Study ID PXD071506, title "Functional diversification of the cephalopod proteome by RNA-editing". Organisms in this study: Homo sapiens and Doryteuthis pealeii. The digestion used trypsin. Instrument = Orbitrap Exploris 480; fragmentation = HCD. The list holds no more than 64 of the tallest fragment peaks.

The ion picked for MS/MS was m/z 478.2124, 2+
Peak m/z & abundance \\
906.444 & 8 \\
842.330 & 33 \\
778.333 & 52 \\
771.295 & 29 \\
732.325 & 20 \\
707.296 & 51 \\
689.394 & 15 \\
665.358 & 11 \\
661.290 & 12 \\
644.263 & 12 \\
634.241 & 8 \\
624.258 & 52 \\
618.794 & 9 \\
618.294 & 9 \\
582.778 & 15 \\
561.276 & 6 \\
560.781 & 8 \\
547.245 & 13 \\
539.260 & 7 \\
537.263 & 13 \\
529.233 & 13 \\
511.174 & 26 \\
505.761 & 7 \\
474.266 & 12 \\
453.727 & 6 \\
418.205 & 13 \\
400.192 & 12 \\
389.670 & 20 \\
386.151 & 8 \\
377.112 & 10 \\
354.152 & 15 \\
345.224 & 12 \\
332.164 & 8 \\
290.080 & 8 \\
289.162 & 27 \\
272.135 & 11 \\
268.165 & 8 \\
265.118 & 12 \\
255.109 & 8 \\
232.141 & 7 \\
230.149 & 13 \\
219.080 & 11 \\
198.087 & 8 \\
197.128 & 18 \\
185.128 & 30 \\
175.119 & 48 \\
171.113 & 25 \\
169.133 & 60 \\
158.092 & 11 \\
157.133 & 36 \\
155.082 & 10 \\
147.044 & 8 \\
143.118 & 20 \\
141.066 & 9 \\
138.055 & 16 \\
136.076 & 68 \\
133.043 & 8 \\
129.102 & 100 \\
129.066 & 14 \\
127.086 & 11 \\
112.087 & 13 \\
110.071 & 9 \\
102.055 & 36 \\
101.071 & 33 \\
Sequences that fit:
  IAM(ox)LC(cys)NR, 90%
Calculated monoisotopic mass: 954.4085 Da | Share of listed intensity explained: 37% | Protein match: Sodium/potassium-transporting ATPase subunit alpha (A4LAB2) | Protein positions: 429-435 | Measured neutral mass: 954.410 Da | Residues whose order the peaks leave open: none
Peaks accounted for: {"112.087": "Imm-R-NH3", "157.133": "a2", "158.092": "y1-NH3", "175.119": "y1", "185.128": "b2", "268.165": "b3-CH4SO", "272.135": "y2-NH3", "289.162": "y2", "332.164": "b3", "354.152": "y5-CH4SO^2", "386.151": "y5^2", "511.174": "y3", "624.258": "y4", "707.296": "y5-CH4SO", "771.295": "y5", "778.333": "y6-CH4SO", "842.330": "y6"}